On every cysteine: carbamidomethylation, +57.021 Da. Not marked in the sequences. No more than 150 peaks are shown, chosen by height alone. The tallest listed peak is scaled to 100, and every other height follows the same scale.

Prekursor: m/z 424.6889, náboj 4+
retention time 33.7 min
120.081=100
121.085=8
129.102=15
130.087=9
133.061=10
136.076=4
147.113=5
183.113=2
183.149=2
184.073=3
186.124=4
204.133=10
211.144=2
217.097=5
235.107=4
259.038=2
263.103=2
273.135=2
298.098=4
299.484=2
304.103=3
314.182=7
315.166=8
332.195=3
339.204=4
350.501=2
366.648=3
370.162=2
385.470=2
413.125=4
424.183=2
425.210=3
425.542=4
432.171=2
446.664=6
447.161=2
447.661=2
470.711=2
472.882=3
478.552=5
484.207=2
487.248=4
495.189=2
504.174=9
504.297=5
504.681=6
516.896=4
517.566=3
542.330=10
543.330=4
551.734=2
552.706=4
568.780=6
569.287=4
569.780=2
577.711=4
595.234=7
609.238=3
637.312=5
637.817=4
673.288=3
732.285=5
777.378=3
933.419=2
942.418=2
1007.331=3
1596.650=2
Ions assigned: 120.081 immonium F | 129.102 y1-H2O | 204.133 y2 | 542.330 y5 | 130.087 y1-NH3 | 121.085 immonium F iso1 | 315.166 y3-NH3 | 595.234 internal YCRD | 314.182 y3-H2O | 568.780 y9++ | 147.113 y1 | 637.312 y10++ | 478.552 y11+++ | 516.896 y12+++ | 543.330 y5 iso1 | 136.076 immonium Y | 637.817 y10++ iso1 | 413.125 internal DCH | 569.287 y9++ iso1 | 339.204 internal PLQ | 298.098 internal CH | 487.248 y8++ | 577.711 b8++ | 235.107 a2 | 186.124 y2-H2O | 332.195 y3 | 183.149 internal PL-CO | 211.144 internal PL | 263.103 b2
ID: FDCHYCRDPLQGK
Certainty: almost certain
Not ruled out: none
PTMs: only the fixed ones; Theoretical neutral mass: 1694.7293 Da; Mass error: -1.7 ppm; Bonds covered: 9 of 12; Protein: Four and a half LIM domains protein 1 (FHL1, Q13642); Location: 5-17; Protein's organism: Homo sapiens

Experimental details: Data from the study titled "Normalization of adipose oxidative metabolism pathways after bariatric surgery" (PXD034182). organism=Homo sapiens. The sample: material: subcutaneous abdominal adipose tissue; clinical group: morbid obesity; time: baseline (at surgery). The enzyme used for digestion was trypsin. Mass spectrometer Q Exactive HF, fragmentation HCD.